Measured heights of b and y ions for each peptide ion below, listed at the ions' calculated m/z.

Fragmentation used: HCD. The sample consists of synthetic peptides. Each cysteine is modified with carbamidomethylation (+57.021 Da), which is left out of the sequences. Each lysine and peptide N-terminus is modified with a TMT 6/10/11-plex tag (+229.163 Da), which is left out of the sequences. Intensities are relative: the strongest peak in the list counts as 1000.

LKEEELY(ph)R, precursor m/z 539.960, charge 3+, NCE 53
175.119 : 1000 (y1)
479.802 : 320 (b4^2)
343.254 : 300 (b1)
415.281 : 260 (b3^2)
531.233 : 220 (y3)
418.149 : 170 (y2)
350.760 : 150 (b2^2)
544.324 : 120 (b5^2)
660.275 : 60 (y4)
789.318 : 40 (y5)
638.313 : 20 (y7^2)
918.360 : 20 (y6)
829.555 : 10 (b3)

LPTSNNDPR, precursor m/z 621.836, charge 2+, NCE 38
272.172 : 1000 (y2)
971.500 : 230 (b7)
343.254 : 170 (b1)
175.119 : 150 (y1)
900.417 : 40 (y8)
541.355 : 20 (b3)
440.307 : 10 (b2)
628.387 : 10 (b4)

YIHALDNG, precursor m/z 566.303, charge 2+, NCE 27
471.766 : 1000 (b6^2)
357.710 : 810 (b4^2)
528.787 : 530 (b7^2)
414.252 : 320 (b5^2)
643.377 : 260 (b3)
714.414 : 240 (b4)
506.318 : 140 (b2)
418.193 : 100 (y4)
827.498 : 100 (b5)
305.109 : 90 (y3)
190.082 : 80 (y2)
489.230 : 60 (y5)
942.525 : 50 (b6)
393.234 : 30 (b1)

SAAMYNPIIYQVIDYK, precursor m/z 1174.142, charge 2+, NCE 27
867.423 : 1000 (b6)
539.339 : 940 (y2)
753.380 : 470 (b5)
590.317 : 380 (b4)
1157.640 : 380 (y7)
1480.861 : 370 (y10)
1190.644 : 340 (b9)
376.276 : 250 (y1)
459.276 : 250 (b3)
1077.560 : 230 (b8)
654.366 : 210 (y3)
994.577 : 160 (y6)
1270.724 : 140 (y8)
767.450 : 130 (y4)
1353.707 : 110 (b10)
866.518 : 100 (y5)
388.239 : 90 (b2)
1594.904 : 90 (y11)
1757.968 : 90 (y12)
317.202 : 60 (b1)

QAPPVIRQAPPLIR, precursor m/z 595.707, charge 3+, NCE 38
175.119 : 1000 (y1)
429.266 : 965 (b2)
595.393 : 862 (y5)
749.459 : 621 (b12^2)
358.229 : 448 (b1)
678.927 : 414 (y12^2)
722.440 : 379 (b5)
714.446 : 345 (y13^2)
794.488 : 276 (y7)
496.316 : 207 (b7^2)
560.345 : 207 (b8^2)
666.430 : 207 (y6)
581.875 : 172 (y10^2)
644.390 : 172 (b10^2)
806.001 : 172 (b13^2)
298.200 : 103 (y5^2)
498.340 : 103 (y4)
526.319 : 103 (b3)
288.203 : 69 (y2)
692.917 : 69 (b11^2)
835.524 : 69 (b6)
630.401 : 34 (y11^2)

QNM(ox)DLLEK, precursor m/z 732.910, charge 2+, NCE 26
731.486 : 1000 (y4)
376.276 : 790 (y1)
734.334 : 590 (b4)
358.229 : 430 (b1)
1089.545 : 360 (b7)
1107.592 : 330 (y7)
505.318 : 300 (y2)
618.402 : 250 (y3)
846.513 : 190 (y5)
960.502 : 180 (b6)
472.272 : 160 (b2)
847.418 : 100 (b5)
619.307 : 90 (b3)

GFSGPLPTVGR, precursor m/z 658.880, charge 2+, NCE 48
578.314 : 1000 (b4)
175.119 : 490 (y1)
287.192 : 410 (b1)
521.292 : 250 (b3)
434.260 : 230 (b2)
788.450 : 210 (b6)
529.309 : 180 (y5)
232.140 : 140 (y2)
331.209 : 120 (y3)
675.366 : 120 (b5)
796.468 : 50 (y8)
739.446 : 40 (y7)
883.500 : 40 (y9)
432.257 : 30 (y4)
1030.568 : 20 (y10)
442.253 : 10 (y9^2)
642.393 : 10 (y6)
986.551 : 10 (b8)

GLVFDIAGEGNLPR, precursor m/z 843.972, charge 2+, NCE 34
761.440 : 1000 (b5)
400.276 : 900 (b2)
499.344 : 690 (b3)
926.505 : 640 (y9)
556.320 : 590 (y5)
287.192 : 450 (b1)
272.172 : 410 (y2)
1188.601 : 260 (y11)
813.421 : 240 (y8)
874.524 : 220 (b6)
646.413 : 190 (b4)
945.561 : 170 (b7)
175.119 : 160 (y1)
742.384 : 150 (y7)
1041.532 : 140 (y10)
1287.669 : 110 (y12)
385.256 : 100 (y3)
1131.625 : 100 (b9)
1002.582 : 70 (b8)
1302.689 : 70 (b11)
685.363 : 30 (y6)
1415.773 : 30 (b12)
1400.753 : 20 (y13)

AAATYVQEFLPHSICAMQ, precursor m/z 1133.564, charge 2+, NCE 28
943.412 : 1000 (y8)
1323.715 : 800 (b10)
1060.529 : 750 (b17^2)
995.009 : 580 (b16^2)
1210.631 : 380 (b9)
822.933 : 370 (b13^2)
959.490 : 350 (b15^2)
879.475 : 320 (b14^2)
1063.562 : 220 (b8)
806.461 : 200 (b6)
779.417 : 190 (b12^2)
934.520 : 170 (b7)
707.393 : 140 (b5)
1056.496 : 120 (y9)
443.282 : 110 (b3)
544.329 : 100 (b4)
846.360 : 80 (y7)
1203.565 : 80 (y10)
509.185 : 70 (y4)
709.301 : 70 (y6)
372.244 : 60 (b2)
301.207 : 50 (b1)
1332.608 : 40 (y11)
1559.734 : 40 (y13)
1460.666 : 30 (y12)
1557.826 : 30 (b12)
1722.798 : 30 (y14)

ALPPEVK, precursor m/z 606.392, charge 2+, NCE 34
414.291 : 1000 (b2)
798.492 : 800 (y5)
301.207 : 600 (b1)
399.750 : 290 (y5^2)
701.440 : 200 (y4)
376.276 : 170 (y1)
475.344 : 130 (y2)
911.576 : 80 (y6)
351.223 : 60 (y4^2)
604.387 : 60 (y3)
737.440 : 40 (b5)
511.344 : 30 (b3)
836.508 : 20 (b6)

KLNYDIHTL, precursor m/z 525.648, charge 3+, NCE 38
546.826 : 1000 (b5^2)
603.368 : 180 (b6^2)
233.150 : 40 (y2)
407.781 : 40 (b3^2)
1092.645 : 30 (b5)
294.218 : 20 (b1^2)
370.208 : 20 (y3)
489.313 : 20 (b4^2)
132.102 : 10 (y1)
350.760 : 10 (b2^2)